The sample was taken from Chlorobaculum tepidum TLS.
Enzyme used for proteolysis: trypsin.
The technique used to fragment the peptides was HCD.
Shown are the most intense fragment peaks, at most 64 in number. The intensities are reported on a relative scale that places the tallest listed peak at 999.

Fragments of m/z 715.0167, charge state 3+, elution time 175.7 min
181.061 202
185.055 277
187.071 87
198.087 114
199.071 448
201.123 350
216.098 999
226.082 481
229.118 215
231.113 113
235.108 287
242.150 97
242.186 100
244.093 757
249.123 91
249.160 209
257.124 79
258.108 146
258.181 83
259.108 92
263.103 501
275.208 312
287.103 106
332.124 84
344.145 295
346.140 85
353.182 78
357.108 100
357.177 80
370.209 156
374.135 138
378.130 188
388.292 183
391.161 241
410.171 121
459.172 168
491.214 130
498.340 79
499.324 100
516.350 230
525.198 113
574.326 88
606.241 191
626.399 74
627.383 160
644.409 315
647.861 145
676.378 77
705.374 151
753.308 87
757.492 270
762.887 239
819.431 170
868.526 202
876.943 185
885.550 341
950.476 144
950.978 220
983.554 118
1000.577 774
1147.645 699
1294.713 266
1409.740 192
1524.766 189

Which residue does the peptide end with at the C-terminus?
Lysine [K].

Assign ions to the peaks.
mz,ion
275.208,y2
388.292,y3
516.350,y4
644.409,y5
757.492,y6
885.550,y7
1000.577,y8
1147.645,y9
574.326,y9^2
1294.713,y10
647.861,y10^2
1409.740,y11
705.374,y11^2
1524.766,y12
762.887,y12^2
819.431,y13^2
876.943,y14^2
950.476,y15^2
244.093,b2
391.161,b3
258.181,y2-17
498.340,y4-18
499.324,y4-17
627.383,y5-17
868.526,y7-17
983.554,y8-17
226.082,b2-18
374.135,b3-17
216.098,a2
201.123,DL-28 internal
229.118,DL internal
235.108,FD-28 internal
242.150,QL internal
242.186,LK internal
257.124,QQ internal
263.103,FD internal
344.145,DLD internal
357.177,DQL internal
370.209,QLQ internal
378.130,DDF internal
410.171,DFF internal
459.172,DLDD internal
491.214,FDLD internal
525.198,DDFF internal
950.978,y15^2 13C

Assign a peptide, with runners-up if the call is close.
NEFDLDDFFDQLQQLKK (firm)

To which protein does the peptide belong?
Signal recognition particle protein (ffh, Q8KD87), residues 325 to 341.

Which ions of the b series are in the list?
b2 and b3.

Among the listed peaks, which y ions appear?
y2, y3, y4, y5, y6, y7, y8, y9, y10, y11, y12, y13, y14 and y15.